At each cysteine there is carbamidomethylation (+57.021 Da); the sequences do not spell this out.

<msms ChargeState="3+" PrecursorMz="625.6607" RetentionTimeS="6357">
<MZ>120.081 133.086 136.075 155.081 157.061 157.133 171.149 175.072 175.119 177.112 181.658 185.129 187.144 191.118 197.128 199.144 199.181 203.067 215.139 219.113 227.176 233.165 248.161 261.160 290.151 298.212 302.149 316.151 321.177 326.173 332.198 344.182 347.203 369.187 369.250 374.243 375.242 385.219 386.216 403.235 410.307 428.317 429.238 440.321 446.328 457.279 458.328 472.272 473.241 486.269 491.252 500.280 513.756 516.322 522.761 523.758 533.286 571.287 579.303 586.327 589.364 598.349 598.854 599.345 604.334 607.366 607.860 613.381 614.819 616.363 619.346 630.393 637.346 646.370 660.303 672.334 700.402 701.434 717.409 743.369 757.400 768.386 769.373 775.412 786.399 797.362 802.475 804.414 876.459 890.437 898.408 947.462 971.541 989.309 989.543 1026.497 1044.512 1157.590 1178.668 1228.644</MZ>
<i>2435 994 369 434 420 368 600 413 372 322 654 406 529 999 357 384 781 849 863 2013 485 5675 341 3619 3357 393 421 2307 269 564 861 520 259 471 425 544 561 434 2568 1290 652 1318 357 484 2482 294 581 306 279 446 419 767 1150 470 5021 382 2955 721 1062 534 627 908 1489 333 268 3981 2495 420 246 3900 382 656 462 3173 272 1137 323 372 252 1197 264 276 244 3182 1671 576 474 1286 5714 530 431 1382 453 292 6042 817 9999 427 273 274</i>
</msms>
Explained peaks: F immonium 120.081; a2 175.072; b2 203.067; y2 248.161; int. AFA 290.151; int. ILA 298.212; int. PGF 302.149; b3 316.151; int. LAF 332.198; y3 385.219; int. LAFA 403.235; b4 429.238; b5 500.280; y10-H2O++ 513.756; y10++ 522.761; y5 571.287; y11++ 579.303; y12++ 614.819; y6 672.334; y7 743.369; y8 890.437; y9 947.462; y10-H2O 1026.497; y10 1044.512; y11 1157.590; y12 1228.644
Sequence: SDILAFALPGFATGEHTK - 99%
Modified residues: none; Formula: C86H131N21O26; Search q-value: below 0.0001; Source protein: Glutamine-dependent NAD(+) synthetase (nadE, P9WJJ3); Protein positions: 392-409; Species: Mycobacterium tuberculosis; Precursor neutral mass: 1873.960 Da; Residues the ladder does not order: S1-D2, G14-E15, T17-K18
Further peaks fit a co-eluting peptide: FILTEIFPGGR (2+), giving y1 175.119; b2 261.160; b3 374.243; y4 386.216; y5 533.286; b5 604.334; y6 646.370; y7 775.412; y8 876.459; y9 989.543

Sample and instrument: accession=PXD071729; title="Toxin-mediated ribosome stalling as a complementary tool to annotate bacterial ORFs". Origin (species): Mycobacterium tuberculosis H37Rv. Proteolysis was carried out with trypsin. The mass spectrometer used for acquisition was Orbitrap Eclipse.